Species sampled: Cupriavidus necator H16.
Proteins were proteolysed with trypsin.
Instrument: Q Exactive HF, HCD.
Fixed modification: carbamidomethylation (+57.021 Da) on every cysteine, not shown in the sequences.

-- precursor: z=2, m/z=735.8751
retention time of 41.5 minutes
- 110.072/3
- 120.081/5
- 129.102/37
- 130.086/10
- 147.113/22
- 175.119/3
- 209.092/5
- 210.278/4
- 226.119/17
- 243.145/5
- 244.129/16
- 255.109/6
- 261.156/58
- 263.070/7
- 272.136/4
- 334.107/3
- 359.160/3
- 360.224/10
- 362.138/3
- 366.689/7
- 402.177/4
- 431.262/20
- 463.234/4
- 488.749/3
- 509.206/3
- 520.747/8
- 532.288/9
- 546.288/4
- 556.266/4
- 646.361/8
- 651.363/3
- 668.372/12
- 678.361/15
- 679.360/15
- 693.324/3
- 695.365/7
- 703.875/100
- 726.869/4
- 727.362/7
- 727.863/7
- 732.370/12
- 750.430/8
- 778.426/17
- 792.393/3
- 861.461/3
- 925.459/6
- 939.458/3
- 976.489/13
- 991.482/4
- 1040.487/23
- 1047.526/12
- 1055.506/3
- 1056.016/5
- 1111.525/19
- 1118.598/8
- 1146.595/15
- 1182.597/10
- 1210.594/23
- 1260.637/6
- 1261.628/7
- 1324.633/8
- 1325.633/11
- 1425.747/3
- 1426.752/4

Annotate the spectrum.
147.113: y1, 261.156: y2, 360.224: y3, 431.262: y4, 546.288: y5, 693.324: y6, 792.393: y7, 939.458: y8, 678.361: y11++, 272.136: b2, 532.288: b4, 679.360: b5, 778.426: b6, 925.459: b7, 463.234: b7++, 1040.487: b8, 520.747: b8++, 1111.525: b9, 556.266: b9++, 1210.594: b10, 1324.633: b11, 129.102: y1-H2O, 130.086: y1-NH3, 243.145: y2-H2O, 244.129: y2-NH3, 1182.597: y10-NH3, 646.361: y11-CH4SO++, 255.109: b2-NH3, 402.177: b3-NH3, 861.461: b7-CH4SO, 976.489: b8-CH4SO, 1047.526: b9-CH4SO, 1146.595: b10-CH4SO, 1260.637: b11-CH4SO, 651.363: a5, 750.430: a6, 703.875: p-CH4SO++, 726.869: p-H2O++, 727.362: p-NH3++, 263.070: int. M[Oxidation]D, 334.107: int. M[Oxidation]DA, 362.138: int. VM[Oxidation]D, 509.206: int. FVM[Oxidation]D, 120.081: immonium F, 727.863: p-NH3++ iso1, 1325.633: b11 iso1

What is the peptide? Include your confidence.
DRFLFVM[Oxidation]DAVNK 99%

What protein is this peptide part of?
Ribulose bisphosphate carboxylase large chain, chromosomal (cbbL1, Q0K1E0), residues 219 to 230; it is shared, with other genes numbering 1.

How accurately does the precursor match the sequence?
Since the calculated m/z is 735.8741, the error works out to +1.3 ppm.